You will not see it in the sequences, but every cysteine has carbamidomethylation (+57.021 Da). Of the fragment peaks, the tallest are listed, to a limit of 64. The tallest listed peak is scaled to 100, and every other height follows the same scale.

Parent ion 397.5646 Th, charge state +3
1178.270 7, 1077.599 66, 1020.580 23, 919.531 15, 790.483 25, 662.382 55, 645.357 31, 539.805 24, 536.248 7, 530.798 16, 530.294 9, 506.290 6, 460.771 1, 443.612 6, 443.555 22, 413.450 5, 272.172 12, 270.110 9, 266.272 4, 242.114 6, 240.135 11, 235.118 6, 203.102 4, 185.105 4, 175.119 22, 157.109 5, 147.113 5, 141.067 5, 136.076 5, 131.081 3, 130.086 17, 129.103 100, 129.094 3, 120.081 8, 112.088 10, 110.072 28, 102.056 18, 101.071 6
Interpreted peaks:
ion	m/z
y1 +R	175.119
y2 +P	272.172
y5 +PHR	662.382
y6 +K	790.483
y7 +E	919.531
y8 +T	1020.580
y9 +G	1077.599
y1-H2O	157.109
y5-NH3	645.357
y9-H2O++	530.294
int(PH)	235.118
imm E	102.056
imm H	110.072
imm R-NH3	112.088
Match: LGTEKPHRPR (0.99)
Mods: none | Error: +3.3 ppm | Share of listed intensity explained: 53% | Bond coverage: 7 of 9 | Protein: ATP-dependent RNA helicase RhlB (Modular protein) (FUT82_12175, A0A0B7GRH9) | Protein positions: 388-397 | Observed mass: 1189.672 Da | Order taken from the database: P6-R8

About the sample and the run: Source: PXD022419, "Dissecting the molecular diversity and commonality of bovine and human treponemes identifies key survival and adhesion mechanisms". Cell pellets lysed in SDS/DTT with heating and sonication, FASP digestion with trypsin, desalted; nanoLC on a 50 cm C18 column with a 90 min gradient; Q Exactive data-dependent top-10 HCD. Sample details: material: cell pellet. The peptides come from proteins digested with trypsin. Acquisition instrument: Q Exactive.